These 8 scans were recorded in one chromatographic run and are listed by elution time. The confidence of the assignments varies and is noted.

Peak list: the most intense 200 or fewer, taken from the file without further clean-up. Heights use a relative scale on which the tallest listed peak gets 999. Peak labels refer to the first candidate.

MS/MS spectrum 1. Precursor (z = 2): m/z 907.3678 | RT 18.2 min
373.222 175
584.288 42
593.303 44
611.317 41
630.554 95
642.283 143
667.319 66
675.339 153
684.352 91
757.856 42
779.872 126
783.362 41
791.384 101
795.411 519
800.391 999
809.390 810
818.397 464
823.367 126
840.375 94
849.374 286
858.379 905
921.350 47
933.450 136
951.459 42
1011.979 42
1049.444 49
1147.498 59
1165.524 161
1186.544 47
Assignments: 858.379 [p-H3PO4²⁺], 795.411 [y7], 373.222 [y3], 642.283 [y11²⁺], 667.319 [b6-H3PO4], 1049.444 [y9], 921.350 [b8-H3PO4], 593.303 [y11-H3PO4²⁺], 951.459 [y9-H3PO4], 611.317 [y5]
Top candidate: SYIS[Phospho]PHSS[Phospho]PSHTPTR
Confidence: 0.65
Next best: S[Phospho]YISPHSS[Phospho]PSHTPTR 0.20
Neutral mass: 1812.721 Da

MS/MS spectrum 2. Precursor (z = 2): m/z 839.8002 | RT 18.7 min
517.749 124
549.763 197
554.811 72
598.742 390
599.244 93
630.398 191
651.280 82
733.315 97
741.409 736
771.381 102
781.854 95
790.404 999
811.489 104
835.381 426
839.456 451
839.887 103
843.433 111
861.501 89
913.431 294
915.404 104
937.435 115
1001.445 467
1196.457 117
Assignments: 1001.445 [y9-H3PO4], 835.381 [y7], 598.742 [y10²⁺], 549.763 [y10-H3PO4²⁺], 1196.457 [y10], 599.244 [y10²⁺ 13C], 651.280 [y5]
Top candidate: NSNS[Phospho]PPS[Phospho]PSSM[Oxidation]NQR
Confidence: 0.70
Next best: NS[Phospho]NSPPS[Phospho]PSSM[Oxidation]NQR 0.15
Neutral mass: 1677.586 Da

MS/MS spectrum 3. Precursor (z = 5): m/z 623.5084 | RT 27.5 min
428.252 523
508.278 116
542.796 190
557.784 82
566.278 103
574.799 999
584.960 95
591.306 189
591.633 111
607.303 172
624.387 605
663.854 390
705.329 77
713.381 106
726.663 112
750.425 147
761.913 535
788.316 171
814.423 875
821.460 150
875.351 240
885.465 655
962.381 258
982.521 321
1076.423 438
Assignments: 761.913 [y14²⁺], 663.854 [y12²⁺], 607.303 [y11²⁺], 508.278 [y14³⁺], 713.381 [y13²⁺], 557.784 [y10²⁺]
Top candidate: STAQQELDGKPAS[Phospho]PTPVIVASHTANKEEK
Confidence: 0.35
Next best: STAQQELDGKPASPT[Phospho]PVIVASHTANKEEK 0.10; S[Phospho]TAQQELDGKPASPTPVIVASHTANKEEK 0.10; ST[Phospho]AQQELDGKPASPTPVIVASHTANKEEK 0.05
Neutral mass: 3112.506 Da

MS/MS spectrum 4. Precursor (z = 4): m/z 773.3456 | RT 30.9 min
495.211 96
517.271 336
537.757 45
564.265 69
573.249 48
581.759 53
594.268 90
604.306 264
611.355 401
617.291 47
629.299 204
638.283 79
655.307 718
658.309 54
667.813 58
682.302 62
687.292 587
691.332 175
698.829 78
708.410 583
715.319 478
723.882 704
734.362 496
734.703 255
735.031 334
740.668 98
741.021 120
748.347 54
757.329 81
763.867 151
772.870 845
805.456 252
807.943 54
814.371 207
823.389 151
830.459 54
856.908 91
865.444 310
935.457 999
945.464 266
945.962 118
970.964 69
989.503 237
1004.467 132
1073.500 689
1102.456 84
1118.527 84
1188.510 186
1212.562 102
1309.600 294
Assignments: 655.307 [y11²⁺], 1309.600 [y11], 1212.562 [y10], 698.829 [y12²⁺], 748.347 [b15-H3PO4²⁺], 573.249 [y4]
Top candidate: STLESEKPGS[Phospho]PEAAETSPPSNIIDHC[Carbamidomethyl]EK
Confidence: 0.30
Next best: STLES[Phospho]EKPGSPEAAETSPPSNIIDHC[Carbamidomethyl]EK 0.10; S[Phospho]TLESEKPGSPEAAETSPPSNIIDHC[Carbamidomethyl]EK 0.10; ST[Phospho]LESEKPGSPEAAETSPPSNIIDHC[Carbamidomethyl]EK 0.05
Neutral mass: 3089.353 Da

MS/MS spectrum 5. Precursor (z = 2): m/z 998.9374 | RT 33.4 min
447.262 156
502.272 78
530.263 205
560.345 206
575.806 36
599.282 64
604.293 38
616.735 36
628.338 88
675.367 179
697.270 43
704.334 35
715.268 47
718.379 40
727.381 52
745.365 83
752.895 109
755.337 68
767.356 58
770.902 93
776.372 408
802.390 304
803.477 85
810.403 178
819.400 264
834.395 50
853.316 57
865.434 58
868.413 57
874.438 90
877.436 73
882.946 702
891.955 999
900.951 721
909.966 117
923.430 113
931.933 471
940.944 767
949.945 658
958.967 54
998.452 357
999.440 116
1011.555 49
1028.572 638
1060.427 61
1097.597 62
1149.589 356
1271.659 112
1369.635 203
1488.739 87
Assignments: 949.945 [p-H3PO4²⁺], 1028.572 [y9], 776.372 [y14-H3PO4²⁺], 560.345 [y5], 530.263 [b5-H3PO4], 1369.635 [y12], 675.367 [y6], 447.262 [y4], 1271.659 [y12-H3PO4], 1097.597 [y10-H3PO4], 868.413 [y16-H3PO4²⁺], 1011.555 [y9-NH3], 715.268 [b6], 697.270 [b6-H2O], 704.334 [b7-H3PO4]
Top candidate: YPSS[Phospho]ISSS[Phospho]PQKDLTQAK
Confidence: 0.65
Next best: YPS[Phospho]SISSS[Phospho]PQKDLTQAK 0.30
Neutral mass: 1995.860 Da

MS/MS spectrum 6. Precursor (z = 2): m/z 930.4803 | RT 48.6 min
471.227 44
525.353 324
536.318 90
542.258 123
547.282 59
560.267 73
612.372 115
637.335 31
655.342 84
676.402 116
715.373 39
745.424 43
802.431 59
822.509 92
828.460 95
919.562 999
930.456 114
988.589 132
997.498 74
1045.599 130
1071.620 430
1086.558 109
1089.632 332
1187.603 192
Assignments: 919.562 [y9], 1089.632 [y11-H3PO4], 1187.603 [y11], 988.589 [y10-H3PO4], 542.258 [b7-H2O], 612.372 [y6], 1086.558 [y10], 822.509 [y8], 655.342 [b8-H2O], 560.267 [b7]
Top candidate: ALSSGGSITS[Phospho]PPLSPALPK
Confidence: 0.90
Explained intensity: 58%
Bond coverage: 6 of 18
Neutral mass: 1858.946 Da

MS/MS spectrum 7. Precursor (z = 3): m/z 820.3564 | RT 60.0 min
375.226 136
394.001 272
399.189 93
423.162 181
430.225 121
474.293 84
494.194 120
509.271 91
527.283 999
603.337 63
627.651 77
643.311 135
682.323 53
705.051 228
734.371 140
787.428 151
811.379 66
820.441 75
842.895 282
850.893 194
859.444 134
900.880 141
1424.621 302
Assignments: 375.226 [y3], 643.311 [b6], 474.293 [y4], 811.379 [y14-H3PO4²⁺], 603.337 [y5]
Top candidate: EQNSALPTS[Phospho]SQDEELM[Oxidation]EVVEK
Confidence: 0.35
Next best: EQNSALPTSS[Phospho]QDEELM[Oxidation]EVVEK 0.30; EQNSALPT[Phospho]SSQDEELM[Oxidation]EVVEK 0.20
Neutral mass: 2458.047 Da

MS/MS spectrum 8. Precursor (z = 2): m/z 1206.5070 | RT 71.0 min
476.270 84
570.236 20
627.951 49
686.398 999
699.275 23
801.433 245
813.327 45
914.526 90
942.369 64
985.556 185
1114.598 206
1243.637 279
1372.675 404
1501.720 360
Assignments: 686.398 [y6], 1372.675 [y12], 1501.720 [y13], 1243.637 [y11], 801.433 [y7], 1114.598 [y10], 985.556 [y9], 914.526 [y8], 476.270 [y4], 942.369 [b9-H3PO4], 813.327 [b8-H3PO4]
Top candidate: GEDAEES[Phospho]LEEEEALDPLGIMR
Confidence: 0.90
Explained intensity: 97%
Bond coverage: 9 of 20
Neutral mass: 2410.999 Da

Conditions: Sample species: Homo sapiens. This study builds and validates an enrichment method, Response Marker Enrichment Analysis, for inferring the effects of drugs on cancer cells from proteomics data. In this phosphoproteomics set, three acute myeloid leukaemia cell lines (P31/FUJ, MV4-11, HL-60) were treated with cytarabine for 2, 6 or 24 hours or left as controls, in triplicate, to build compound activity marker signatures. Recorded for this sample: strain: P31/FUJ; material: acute myeloid leukaemia cell line cells; health: acute myeloid leukaemia; treatment: cytarabine; dose: 2 µM; time: 2 h; extract: phosphopeptide enrichment (TiO2). The protein sample was treated with trypsin for digestion. Acquisition was done on Q Exactive.